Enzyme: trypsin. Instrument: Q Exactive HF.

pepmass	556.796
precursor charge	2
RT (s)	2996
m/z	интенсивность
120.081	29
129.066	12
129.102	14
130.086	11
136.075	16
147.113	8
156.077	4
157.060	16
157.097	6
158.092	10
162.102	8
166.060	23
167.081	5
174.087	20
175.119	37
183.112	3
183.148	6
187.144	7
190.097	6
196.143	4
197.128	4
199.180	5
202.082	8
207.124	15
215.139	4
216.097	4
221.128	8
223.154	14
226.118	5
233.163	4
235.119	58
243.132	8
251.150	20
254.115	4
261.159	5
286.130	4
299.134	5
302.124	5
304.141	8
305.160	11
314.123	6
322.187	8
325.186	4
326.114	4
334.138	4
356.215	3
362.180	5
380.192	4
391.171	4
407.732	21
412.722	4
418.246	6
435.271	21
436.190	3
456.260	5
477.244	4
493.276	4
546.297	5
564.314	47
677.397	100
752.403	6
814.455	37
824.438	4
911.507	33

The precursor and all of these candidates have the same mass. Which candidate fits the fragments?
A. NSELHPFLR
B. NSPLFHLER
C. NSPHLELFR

The answer is C, NSPHLELFR.

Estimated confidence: almost certain
Marked peaks: {"imm. F": 120.081, "y1-NH3": 158.092, "a2": 174.087, "y1": 175.119, "b2": 202.082, "internal-PH-CO": 207.124, "internal-LE-CO": 215.139, "internal-HL-CO": 223.154, "internal-LF-CO": 233.163, "internal-PH": 235.119, "internal-LE": 243.132, "internal-HL": 251.150, "internal-LF": 261.159, "b3": 299.134, "y2-NH3": 305.160, "y2": 322.187, "internal-LEL": 356.215, "internal-HLE-H2O": 362.180, "internal-HLE": 380.192, "y6++": 407.732, "y3-NH3": 418.246, "y3": 435.271, "b4": 436.190, "y7++": 456.260, "internal-PHLE": 477.244, "internal-HLEL": 493.276, "y4-H2O": 546.297, "y4": 564.314, "y5": 677.397, "y6": 814.455, "y7": 911.507}